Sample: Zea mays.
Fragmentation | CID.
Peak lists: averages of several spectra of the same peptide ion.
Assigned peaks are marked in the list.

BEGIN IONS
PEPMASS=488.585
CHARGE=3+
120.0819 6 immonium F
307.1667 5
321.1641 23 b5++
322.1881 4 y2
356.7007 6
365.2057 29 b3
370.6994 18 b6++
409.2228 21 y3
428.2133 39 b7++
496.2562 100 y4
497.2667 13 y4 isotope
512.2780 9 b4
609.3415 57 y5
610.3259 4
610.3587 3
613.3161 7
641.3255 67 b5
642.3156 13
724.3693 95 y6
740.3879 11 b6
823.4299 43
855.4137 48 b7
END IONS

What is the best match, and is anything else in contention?
ARHFEVDLSSFR
Estimated confidence: 99%